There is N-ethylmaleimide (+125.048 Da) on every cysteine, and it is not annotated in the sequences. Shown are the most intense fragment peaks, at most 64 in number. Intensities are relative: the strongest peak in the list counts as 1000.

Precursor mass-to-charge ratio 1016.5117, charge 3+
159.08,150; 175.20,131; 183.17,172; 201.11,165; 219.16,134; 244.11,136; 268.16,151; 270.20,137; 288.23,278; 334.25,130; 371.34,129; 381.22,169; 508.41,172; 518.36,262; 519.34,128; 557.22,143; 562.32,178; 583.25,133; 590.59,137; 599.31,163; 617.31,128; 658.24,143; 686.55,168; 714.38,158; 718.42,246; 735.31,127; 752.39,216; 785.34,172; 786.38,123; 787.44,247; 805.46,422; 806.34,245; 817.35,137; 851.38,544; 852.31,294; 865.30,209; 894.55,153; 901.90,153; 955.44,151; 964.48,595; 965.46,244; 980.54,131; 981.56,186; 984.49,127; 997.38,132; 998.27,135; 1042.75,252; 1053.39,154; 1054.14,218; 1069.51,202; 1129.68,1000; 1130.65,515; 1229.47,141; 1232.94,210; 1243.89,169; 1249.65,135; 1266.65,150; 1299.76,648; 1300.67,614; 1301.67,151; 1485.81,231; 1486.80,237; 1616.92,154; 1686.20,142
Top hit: AFADAM(+15.99)EVIPSTLAENAGLN(+0.98)PISTVTELR
How sure: moderate
Other possibilities: AFADAM(+15.99)EVIPSTLAEN(+0.98)AGLNPISTVTELR [very weak]
Precursor neutral mass: 3046.513 Da
Ion assignments for the first candidate: 964.48 b9, 851.38 b8, 1130.65 y10, 805.46 y7, 852.31 b8 isotope, 288.23 y2, 518.36 y4, 1042.75 y20++, 787.44 y7-H2O, 718.42 y6, 806.34 y7 isotope, 965.46 b9 isotope, 1486.80 y14 isotope, 1485.81 y14, 752.39 b7, 508.41 y9++, 686.55 y13++, 201.11 b2-H2O, 599.31 y5-H2O, 270.20 y2-H2O, 1249.65 b12, 219.16 b2, 175.20 y1, 617.31 y5

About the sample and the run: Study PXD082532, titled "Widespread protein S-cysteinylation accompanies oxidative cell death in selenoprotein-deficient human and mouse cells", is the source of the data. Organisms in this study: Homo sapiens and Mus musculus. Sample details: extract: in-gel tryptic digest. Enzyme: trypsin. Fragmentation: HCD; instrument: Orbitrap Fusion Lumos. Fragment masses are of low resolution, good to about 0.5 m/z.